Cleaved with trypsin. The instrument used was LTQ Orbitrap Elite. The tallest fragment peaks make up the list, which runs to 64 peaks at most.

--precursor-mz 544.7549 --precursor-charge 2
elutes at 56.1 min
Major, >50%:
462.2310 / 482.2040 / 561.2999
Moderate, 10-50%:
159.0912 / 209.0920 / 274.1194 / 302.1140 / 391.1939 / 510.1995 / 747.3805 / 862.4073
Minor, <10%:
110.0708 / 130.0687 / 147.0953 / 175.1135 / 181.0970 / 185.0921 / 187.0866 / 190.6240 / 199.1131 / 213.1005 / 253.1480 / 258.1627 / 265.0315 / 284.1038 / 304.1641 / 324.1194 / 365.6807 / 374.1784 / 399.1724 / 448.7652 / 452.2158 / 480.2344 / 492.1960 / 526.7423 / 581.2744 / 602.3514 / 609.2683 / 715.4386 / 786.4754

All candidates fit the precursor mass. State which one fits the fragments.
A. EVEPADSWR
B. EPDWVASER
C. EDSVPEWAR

(B)

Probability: 99%
Annotated peaks: 462.23 -> y4, 561.30 -> y5, 510.20 -> b4-H2O, 391.19 -> y3, 159.09 -> imm W, 862.41 -> y7, 209.09 -> b2-H2O, 747.38 -> y6, 302.11 -> int. DW, 274.12 -> int. DW-CO, 480.23 -> y8++, 324.12 -> b3-H2O, 609.27 -> b5-H2O, 304.16 -> y2, 365.68 -> y6-NH3++